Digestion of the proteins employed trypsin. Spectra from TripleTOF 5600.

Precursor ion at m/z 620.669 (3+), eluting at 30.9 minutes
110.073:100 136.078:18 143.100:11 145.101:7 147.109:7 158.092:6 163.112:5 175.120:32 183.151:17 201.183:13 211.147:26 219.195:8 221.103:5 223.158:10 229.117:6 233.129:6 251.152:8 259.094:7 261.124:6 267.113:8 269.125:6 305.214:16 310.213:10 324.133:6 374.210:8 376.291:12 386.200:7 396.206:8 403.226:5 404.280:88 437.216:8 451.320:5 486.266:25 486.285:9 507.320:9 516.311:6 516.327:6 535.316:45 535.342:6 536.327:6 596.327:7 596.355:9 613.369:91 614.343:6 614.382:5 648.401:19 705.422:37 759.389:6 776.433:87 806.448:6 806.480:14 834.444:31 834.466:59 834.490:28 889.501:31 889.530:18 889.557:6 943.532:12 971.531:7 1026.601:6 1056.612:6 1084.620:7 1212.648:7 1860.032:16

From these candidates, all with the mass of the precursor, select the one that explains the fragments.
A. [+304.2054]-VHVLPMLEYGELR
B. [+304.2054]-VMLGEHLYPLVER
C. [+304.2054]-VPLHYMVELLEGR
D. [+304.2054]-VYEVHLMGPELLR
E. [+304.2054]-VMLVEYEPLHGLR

Choose B, [+304.2054]-VMLGEHLYPLVER. Count the b and y ions that match: 2 for A, 15 for B, 2 for C, 2 for D and 5 for E.

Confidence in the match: high
Ion assignments: 175.120 y1, 403.226 y3, 516.311 y4, 613.369 y5, 776.433 y6, 889.501 y7, 1212.648 y10, 404.280 b1, 535.316 b2, 648.401 b3, 705.422 b4, 834.466 b5, 971.531 b6, 486.266 b6^2, 1084.620 b7, 158.092 y1-17, 386.200 y3-17, 759.389 y6-17, 376.291 a1, 507.320 a2, 943.532 a6, 1056.612 a7, 1860.032 precursor, 229.117 int(VE), 233.129 int(YP-28), 261.124 int(YP), 310.213 int(PLV), 437.216 int(LGEH), 110.073 immonium H, 136.078 immonium Y, 305.214 whole tag